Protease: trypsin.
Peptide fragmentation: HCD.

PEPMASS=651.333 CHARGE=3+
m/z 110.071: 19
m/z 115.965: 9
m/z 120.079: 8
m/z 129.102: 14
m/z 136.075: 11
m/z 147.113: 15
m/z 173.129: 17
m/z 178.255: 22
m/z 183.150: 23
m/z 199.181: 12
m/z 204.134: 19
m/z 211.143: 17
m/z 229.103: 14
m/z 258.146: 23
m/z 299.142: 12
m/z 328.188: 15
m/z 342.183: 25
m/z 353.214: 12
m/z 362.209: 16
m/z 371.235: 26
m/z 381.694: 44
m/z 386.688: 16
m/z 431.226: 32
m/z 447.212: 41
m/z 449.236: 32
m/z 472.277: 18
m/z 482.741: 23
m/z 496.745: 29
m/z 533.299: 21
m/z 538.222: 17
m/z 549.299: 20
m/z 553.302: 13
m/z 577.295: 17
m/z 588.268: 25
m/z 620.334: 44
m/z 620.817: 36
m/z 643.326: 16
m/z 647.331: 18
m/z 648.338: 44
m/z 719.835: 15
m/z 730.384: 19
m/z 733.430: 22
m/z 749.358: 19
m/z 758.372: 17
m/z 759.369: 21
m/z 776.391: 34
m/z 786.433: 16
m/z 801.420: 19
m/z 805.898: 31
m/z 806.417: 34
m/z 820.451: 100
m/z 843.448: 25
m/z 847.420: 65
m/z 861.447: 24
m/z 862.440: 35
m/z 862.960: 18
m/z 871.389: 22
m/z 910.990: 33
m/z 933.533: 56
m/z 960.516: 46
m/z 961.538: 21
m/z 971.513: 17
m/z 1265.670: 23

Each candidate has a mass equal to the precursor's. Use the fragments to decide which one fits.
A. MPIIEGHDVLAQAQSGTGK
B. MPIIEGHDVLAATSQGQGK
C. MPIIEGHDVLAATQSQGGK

MPIIEGHDVLAQAQSGTGK, option A. The matched b and y ions number 17 for A, 13 for B and 13 for C.

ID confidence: 0.99
Assigned peaks: 847.420 [y9], 960.516 [y10], 648.338 [y7], 447.212 [b8++], 862.440 [y17++], 776.391 [y8], 910.990 [y18++], 431.226 [y5-H2O], 449.236 [y5], 805.898 [y16++], 496.745 [b9++], 342.183 [b3], 759.369 [y8-NH3], 749.358 [y15++], 110.071 [imm. H], 204.134 [y2], 647.331 [y13-H2O++], 577.295 [y6], 758.372 [y8-H2O], 362.209 [y4], 328.188 [internal DVL], 147.113 [y1], 129.102 [y1-H2O], 229.103 [b2]